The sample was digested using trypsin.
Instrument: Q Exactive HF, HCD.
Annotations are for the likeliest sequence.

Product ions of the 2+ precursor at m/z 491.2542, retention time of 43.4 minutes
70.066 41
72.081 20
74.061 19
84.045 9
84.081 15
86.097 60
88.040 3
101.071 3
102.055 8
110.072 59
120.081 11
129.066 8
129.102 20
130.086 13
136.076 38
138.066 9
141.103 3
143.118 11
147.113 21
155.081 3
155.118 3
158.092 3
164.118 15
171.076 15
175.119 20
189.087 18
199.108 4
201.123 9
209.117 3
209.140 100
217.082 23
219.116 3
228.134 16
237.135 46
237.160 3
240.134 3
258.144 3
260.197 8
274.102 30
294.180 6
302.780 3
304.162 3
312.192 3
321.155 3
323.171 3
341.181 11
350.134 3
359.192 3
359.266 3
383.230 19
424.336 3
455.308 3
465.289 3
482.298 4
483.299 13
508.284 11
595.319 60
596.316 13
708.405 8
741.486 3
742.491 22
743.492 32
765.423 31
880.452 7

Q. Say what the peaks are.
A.
175.119	y1 +R
508.284	y4 +GLY
595.319	y5 +S
708.405	y6 +I
765.423	y7 +G
880.452	y8 +D
217.082	b2 +TD
274.102	b3 +G
158.092	y1-NH3
321.155	y2-NH3
74.061	a1
189.087	a2
240.134	internal GIS-H2O
258.144	internal GIS
86.097	immonium L/I
88.040	immonium D
136.076	immonium Y

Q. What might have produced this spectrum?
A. TDGISGLYR 99%

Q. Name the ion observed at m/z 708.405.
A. m/z 708.405 corresponds to y6, i.e. the last 6 residues (ISGLYR), charge 1+.